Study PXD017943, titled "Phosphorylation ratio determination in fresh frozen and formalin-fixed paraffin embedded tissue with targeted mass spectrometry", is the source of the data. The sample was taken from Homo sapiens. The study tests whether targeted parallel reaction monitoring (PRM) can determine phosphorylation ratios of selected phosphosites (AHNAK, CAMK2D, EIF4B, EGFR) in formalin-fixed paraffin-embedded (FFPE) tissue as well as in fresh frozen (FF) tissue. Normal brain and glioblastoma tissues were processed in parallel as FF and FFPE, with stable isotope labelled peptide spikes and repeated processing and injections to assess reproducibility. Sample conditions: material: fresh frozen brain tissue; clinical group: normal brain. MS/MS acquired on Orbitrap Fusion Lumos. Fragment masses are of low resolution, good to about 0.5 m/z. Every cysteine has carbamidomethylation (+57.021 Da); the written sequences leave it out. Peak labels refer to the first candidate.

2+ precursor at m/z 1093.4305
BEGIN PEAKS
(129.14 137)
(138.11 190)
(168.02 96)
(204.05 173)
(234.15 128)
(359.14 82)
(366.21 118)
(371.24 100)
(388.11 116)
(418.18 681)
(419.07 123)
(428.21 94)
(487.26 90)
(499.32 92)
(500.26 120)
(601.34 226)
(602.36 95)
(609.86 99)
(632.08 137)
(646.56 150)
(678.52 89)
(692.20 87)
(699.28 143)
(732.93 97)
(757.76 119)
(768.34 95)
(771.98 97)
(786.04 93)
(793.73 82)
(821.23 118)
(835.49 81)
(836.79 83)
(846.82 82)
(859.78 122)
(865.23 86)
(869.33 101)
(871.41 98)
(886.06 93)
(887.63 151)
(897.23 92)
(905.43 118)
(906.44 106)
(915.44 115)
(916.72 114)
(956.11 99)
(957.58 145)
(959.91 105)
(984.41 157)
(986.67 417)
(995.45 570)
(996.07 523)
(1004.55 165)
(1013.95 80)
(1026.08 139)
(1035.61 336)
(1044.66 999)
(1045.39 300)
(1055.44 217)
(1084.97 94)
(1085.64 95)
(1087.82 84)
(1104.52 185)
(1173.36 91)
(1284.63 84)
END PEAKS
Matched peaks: 234.15 = y2, 418.18 = y4, 699.28 = y6, 915.44 = y8, 835.49 = y15 2+, 886.06 = y16 2+, 905.43 = b10, 1104.52 = b12, 487.26 = y5-H3PO4, 601.34 = y6-H3PO4, 984.41 = y9-H3PO4, 1055.44 = y10-H3PO4, 1284.63 = y12-H3PO4, 499.32 = b6-H2O, 388.11 = a5, 129.14 = b2 or y1-H2O, 1044.66 = precursor-H3PO4 2+, 419.07 = y4 13C, 602.36 = y6-H3PO4 13C
Potential peptides:
#1 AGSAETESATKAS(+79.97)TDNS(+79.97)PSSK, 0.65
#2 AGSAETESATKAST(+79.97)DNS(+79.97)PSSK, 0.30
The doubt is over which residue is modified.
Source protein: Neuromodulin (GAP43, P17677)
Taxon: Homo sapiens
Precursor neutral mass: 2184.846 Da